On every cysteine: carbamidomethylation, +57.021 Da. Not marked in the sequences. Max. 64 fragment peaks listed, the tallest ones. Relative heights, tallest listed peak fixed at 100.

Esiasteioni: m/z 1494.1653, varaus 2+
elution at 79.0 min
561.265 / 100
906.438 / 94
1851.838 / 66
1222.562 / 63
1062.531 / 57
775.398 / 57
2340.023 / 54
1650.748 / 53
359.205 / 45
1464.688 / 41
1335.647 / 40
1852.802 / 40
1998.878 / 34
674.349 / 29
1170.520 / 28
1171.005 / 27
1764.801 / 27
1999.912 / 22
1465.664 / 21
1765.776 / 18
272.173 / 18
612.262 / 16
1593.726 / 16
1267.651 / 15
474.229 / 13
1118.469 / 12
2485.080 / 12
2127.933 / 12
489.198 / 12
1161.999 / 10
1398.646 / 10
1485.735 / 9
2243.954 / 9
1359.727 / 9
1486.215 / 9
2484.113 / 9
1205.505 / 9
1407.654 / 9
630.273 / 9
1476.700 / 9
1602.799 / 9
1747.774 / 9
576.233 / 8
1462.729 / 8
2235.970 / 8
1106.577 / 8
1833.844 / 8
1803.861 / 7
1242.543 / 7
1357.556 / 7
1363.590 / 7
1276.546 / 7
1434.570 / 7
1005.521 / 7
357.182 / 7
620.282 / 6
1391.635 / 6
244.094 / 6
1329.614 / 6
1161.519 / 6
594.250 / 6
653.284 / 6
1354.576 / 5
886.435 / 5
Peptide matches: {"SSSLEGSPDEFSNGEELCGVMTISDSPR": 0.99}
Modified residues: only the fixed ones
Formula: C121H191N33O51S2
Calculated mass: 2986.2808 Da
Share of listed intensity explained: 72%
Bonds covered: 19 of 27
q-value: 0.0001
Source protein: Caspase-8 (CASP8, Q14790)
Taxon: Homo sapiens
Order not shown by the fragments: S1-E5, G6-S7, P8-D9, G19-V20, P27-R28
Peak labels:
- 244.094: b3-18
- 272.173: y2
- 357.182: b4-18
- 359.205: y3
- 474.229: y4
- 489.198: int(PDEF)
- 561.265: y5
- 576.233: int(PDEFS)
- 630.273: b7-18
- 674.349: y6
- 775.398: y7
- 906.438: y8
- 1062.531: y10
- 1118.469: b11-18
- 1161.519: y21-18^2+
- 1161.999: y21-17^2+
- 1170.520: y21^2+
- 1205.505: b12-18
- 1222.562: y11
- 1242.543: y23^2+
- 1335.647: y12
- 1464.688: y13
- 1593.726: y14
- 1650.748: y15
- 1747.774: y16-17
- 1764.801: y16
- 1851.838: y17
- 1998.878: y18
- 2127.933: y19
- 2340.023: y21

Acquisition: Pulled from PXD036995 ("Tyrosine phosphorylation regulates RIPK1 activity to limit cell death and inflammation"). The sample derives from Homo sapiens. The sample: strain: HEK293T; material: cells; genotype: overexpression of Flag-tagged human RIPK1; treatment: anti-Flag pull-down of Flag-RIPK1; extract: anti-Flag immunoprecipitate, in-gel tryptic digest. Protease used: trypsin. Measured on Orbitrap Fusion (HCD).